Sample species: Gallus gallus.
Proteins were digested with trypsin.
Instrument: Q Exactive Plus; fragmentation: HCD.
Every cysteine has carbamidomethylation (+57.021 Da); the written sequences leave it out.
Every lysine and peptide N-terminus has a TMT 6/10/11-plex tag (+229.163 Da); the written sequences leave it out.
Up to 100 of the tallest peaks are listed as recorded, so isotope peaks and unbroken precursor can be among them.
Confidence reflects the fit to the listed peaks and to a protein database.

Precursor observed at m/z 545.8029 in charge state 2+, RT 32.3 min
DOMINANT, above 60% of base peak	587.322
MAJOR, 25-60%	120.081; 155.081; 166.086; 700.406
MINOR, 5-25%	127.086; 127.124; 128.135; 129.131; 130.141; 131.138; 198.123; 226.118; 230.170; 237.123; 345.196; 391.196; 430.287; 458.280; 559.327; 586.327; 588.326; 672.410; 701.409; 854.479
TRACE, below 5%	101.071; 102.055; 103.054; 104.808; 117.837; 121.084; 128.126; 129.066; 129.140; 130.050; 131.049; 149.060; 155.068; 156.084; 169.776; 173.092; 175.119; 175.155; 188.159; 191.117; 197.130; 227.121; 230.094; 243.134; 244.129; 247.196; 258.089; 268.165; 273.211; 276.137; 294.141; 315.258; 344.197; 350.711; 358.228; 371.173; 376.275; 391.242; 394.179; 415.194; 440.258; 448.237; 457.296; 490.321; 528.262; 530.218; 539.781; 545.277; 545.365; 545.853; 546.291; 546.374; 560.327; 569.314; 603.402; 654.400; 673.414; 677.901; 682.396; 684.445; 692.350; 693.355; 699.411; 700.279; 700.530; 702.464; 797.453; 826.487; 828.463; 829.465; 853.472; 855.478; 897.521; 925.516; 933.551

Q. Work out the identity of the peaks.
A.
y1 +F: 166.086
y2 +A: 237.123
y3 +G: 294.141
y4 +P: 391.196
b1 +D: 345.196
b2 +I: 458.280
b3 +E: 587.322
b4 +L: 700.406
b5 +P: 797.453
b6 +G: 854.479
b7 +A: 925.516
b3-H2O: 569.314
b4-H2O: 682.396
a2: 430.287
a3: 559.327
a4: 672.410
a6: 826.487
a7: 897.521
int. GA-CO: 101.071
int. PG-CO: 127.086
int. GA: 129.066
int. PG: 155.081
int. PGA: 226.118
int. IE: 243.134
int. LPG: 268.165
imm. E: 102.055
imm. F: 120.081
tag ion: 230.170
reporter: 127.124
reporter: 128.126
reporter: 128.135
reporter: 129.131
reporter: 129.140
reporter: 130.141
reporter: 131.138
imm. F isotope: 121.084
int. PG isotope: 156.084
int. PGA isotope: 227.121
a3 isotope: 560.327
b3 isotope: 588.326
a4 isotope: 673.414
b4 isotope: 701.409
b6 isotope: 855.478

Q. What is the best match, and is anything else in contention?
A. DIELPGAF [very strong, 99%]

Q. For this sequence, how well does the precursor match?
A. Error +0.3 ppm vs. calculated m/z 545.8027.

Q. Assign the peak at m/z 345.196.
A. At m/z 345.196: b1, corresponding to the first residue (D), charge 1+.

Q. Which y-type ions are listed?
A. y1, y2, y3 and y4.